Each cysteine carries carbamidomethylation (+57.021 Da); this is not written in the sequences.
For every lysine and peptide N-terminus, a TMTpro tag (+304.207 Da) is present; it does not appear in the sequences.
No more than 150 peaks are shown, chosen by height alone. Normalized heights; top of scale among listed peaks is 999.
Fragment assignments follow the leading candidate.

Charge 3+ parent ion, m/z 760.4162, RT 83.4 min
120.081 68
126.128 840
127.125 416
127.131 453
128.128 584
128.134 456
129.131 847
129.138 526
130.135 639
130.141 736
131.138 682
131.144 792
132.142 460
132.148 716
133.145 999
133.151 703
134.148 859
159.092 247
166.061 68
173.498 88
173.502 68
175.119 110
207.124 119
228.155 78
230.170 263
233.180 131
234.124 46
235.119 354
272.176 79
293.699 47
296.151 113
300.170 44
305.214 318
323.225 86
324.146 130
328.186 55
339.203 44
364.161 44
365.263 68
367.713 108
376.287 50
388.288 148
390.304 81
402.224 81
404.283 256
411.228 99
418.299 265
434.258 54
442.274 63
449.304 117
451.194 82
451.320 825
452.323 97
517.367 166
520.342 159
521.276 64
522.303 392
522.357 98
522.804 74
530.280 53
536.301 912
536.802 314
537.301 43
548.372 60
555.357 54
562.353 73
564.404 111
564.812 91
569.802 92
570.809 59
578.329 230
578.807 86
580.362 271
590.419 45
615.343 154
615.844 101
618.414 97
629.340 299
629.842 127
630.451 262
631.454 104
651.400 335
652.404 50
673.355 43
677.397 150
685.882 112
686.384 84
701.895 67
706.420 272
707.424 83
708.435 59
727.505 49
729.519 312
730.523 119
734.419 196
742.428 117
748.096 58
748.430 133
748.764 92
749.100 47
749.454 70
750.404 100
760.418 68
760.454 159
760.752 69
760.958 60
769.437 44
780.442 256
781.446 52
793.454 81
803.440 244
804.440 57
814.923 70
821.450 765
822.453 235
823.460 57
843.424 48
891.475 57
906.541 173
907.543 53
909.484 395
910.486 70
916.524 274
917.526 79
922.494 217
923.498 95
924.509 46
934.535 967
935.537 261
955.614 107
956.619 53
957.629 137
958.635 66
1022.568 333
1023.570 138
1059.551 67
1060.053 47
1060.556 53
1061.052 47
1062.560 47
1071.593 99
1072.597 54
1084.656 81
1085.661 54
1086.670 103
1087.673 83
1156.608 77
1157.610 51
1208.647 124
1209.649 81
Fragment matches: 451.320 [y1]; 580.362 [y2]; 651.400 [y3]; 780.442 [y4]; 909.484 [y5]; 1022.568 [y6]; 1208.647 [y7]; 673.355 [y8++]; 418.299 [b1]; 578.329 [b2]; 677.397 [b3]; 734.419 [b4]; 821.450 [b5]; 934.535 [b6]; 1071.593 [b7]; 536.301 [b7++]; 629.340 [b8++]; 685.882 [b9++]; 750.404 [b10++]; 814.923 [b11++]; 562.353 [y2-H2O]; 891.475 [y5-H2O]; 803.440 [b5-H2O]; 916.524 [b6-H2O]; 390.304 [a1]; 706.420 [a4]; 793.454 [a5]; 906.541 [a6]; 760.418 [precursor+++]; 272.176 [int WL-CO]; 296.151 [int HW-CO]; 300.170 [int WL]; 324.146 [int HW]; 159.092 [immonium W]; 305.214 [whole tag]; 126.128 [tag reporter]; 127.125 [tag reporter]; 127.131 [tag reporter]; 128.128 [tag reporter]; 128.134 [tag reporter]; 129.131 [tag reporter]; 129.138 [tag reporter]; 130.135 [tag reporter]; 130.141 [tag reporter]; 131.138 [tag reporter]; 131.144 [tag reporter]; 132.142 [tag reporter]; 132.148 [tag reporter]; 133.145 [tag reporter]; 133.151 [tag reporter]; 134.148 [tag reporter]; 452.323 [y1 iso1]; 536.802 [b7++ iso1]; 537.301 [b7++ iso2]; 629.842 [b8++ iso1]; 652.404 [y3 iso1]; 686.384 [b9++ iso1]; 707.424 [a4 iso1]; 760.752 [precursor+++ iso1]; 781.446 [y4 iso1]; 804.440 [b5-H2O iso1]; 822.453 [b5 iso1]; 823.460 [b5 iso2]; 907.543 [a6 iso1]; 910.486 [y5 iso1]; 917.526 [b6-H2O iso1]; 935.537 [b6 iso1]; 1023.570 [y6 iso1]; 1072.597 [b7 iso1]; 1209.649 [y7 iso1]
Rank 1: LCVGSLHWLEEAEK
Assignment confidence: 99%
Modified residues: only the fixed ones | Theoretical neutral mass: 2278.2277 Da | Intensity explained: 73% | Backbone bonds with an ion: 13 of 13 | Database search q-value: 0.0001 | Organism: Rattus norvegicus

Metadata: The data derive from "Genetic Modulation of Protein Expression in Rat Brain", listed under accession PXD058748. Species: Rattus norvegicus. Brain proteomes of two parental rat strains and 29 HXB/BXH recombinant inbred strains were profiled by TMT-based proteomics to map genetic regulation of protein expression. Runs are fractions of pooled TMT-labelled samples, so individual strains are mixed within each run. Recorded for this sample: material: whole brain. Protease: trypsin. Fragment spectra were generated by HCD and measured on Orbitrap Fusion.